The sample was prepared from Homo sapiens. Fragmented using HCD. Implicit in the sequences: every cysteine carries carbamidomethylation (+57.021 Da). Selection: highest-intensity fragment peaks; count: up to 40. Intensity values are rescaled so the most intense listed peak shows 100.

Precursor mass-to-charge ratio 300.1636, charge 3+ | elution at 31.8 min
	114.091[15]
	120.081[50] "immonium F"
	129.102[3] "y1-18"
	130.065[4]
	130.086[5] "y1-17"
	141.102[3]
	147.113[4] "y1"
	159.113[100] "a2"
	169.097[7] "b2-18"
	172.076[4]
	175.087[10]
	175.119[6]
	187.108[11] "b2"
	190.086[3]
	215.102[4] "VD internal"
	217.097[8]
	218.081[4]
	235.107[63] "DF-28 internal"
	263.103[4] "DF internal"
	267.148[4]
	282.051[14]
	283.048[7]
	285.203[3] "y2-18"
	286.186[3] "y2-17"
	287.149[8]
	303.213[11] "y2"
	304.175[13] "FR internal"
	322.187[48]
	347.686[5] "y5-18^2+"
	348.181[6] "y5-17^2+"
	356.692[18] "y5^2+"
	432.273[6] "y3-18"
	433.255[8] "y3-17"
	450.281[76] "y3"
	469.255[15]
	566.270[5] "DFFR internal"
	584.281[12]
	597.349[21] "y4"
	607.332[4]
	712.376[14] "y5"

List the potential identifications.
SVDFFRK
Certainty: confident

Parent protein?
U3 small nucleolar RNA-associated protein 6 homolog (UTP6, Q9NYH9), residues 507 to 513.

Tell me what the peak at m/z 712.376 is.
m/z 712.376 represents y5, namely the last 5 residues (DFFRK), charge 1+.

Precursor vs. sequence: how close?
Using the theoretical m/z of 300.1642, one obtains an error of -2.1 ppm.